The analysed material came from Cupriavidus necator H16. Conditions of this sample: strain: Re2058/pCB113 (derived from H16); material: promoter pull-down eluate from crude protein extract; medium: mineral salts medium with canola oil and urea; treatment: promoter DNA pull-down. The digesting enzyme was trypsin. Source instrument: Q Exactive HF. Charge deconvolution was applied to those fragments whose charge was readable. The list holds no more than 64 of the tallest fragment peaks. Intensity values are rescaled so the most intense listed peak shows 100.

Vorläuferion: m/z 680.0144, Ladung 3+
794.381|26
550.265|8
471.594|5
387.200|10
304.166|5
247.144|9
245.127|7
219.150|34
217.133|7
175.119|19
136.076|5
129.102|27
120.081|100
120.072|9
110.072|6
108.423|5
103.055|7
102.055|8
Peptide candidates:
* FVGVGEKLDGLEPFYPDR, 90%
PTMs: none
Elemental formula: C95H140N22O28
Calculated monoisotopic mass: 2037.0207 Da
Bonds covered: 6 of 17
Protein's organism: Cupriavidus necator
Order not shown by the fragments: F1-V2, V4-E12, P13-F14, P16-D17
Ions assigned:
794.381|26 (y6)
550.265|8 (y4)
471.594|5 (unassigned)
387.200|10 (y3)
304.166|5 (b3)
247.144|9 (b2)
245.127|7 (internal PF)
219.150|34 (a2)
217.133|7 (internal PF-CO)
175.119|19 (y1)
136.076|5 (Imm-Y)
129.102|27 (unassigned)
120.081|100 (Imm-F)
120.072|9 (unassigned)
110.072|6 (unassigned)
108.423|5 (unassigned)
103.055|7 (unassigned)
102.055|8 (Imm-E)